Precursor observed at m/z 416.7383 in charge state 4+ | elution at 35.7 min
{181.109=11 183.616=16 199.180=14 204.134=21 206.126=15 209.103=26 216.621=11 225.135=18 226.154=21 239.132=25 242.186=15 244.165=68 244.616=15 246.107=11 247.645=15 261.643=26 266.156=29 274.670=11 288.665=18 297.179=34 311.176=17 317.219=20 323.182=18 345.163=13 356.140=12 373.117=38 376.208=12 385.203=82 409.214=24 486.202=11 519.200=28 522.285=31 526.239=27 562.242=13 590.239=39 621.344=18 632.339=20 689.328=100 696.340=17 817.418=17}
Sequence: HK(cam)AQVLLKPC(cam)DIGK
Reliability: 55%
Alternative assignments: H(cam)KAQVLLKPC(cam)DIGK (15%); anything else (30%)
The doubt is over which residue is modified.
Precursor neutral mass: 1662.924 Da
Annotation for the leading candidate: 204.134 is y2, 261.643 is b4^2, 311.176 is b5^2, 317.219 is y3, 323.182 is b2, 345.163 is y6^2, 373.117 is internal PC(cam)D, 376.208 is b3-H2O, 409.214 is y7^2, 486.202 is internal PC(cam)DI, 621.344 is b5, 689.328 is y6, 817.418 is y7

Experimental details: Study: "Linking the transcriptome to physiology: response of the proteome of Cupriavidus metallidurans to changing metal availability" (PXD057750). In terms of species, the sample is from Cupriavidus metallidurans CH34. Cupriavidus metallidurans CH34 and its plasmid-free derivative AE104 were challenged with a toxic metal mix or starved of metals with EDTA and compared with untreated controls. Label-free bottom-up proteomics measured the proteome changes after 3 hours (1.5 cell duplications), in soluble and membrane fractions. Sample conditions: medium: Tris-buffered mineral salt medium with sodium gluconate. The peptides result from digestion with trypsin. The fragmentation method was HCD, and the measurements were made on Orbitrap Exploris 480.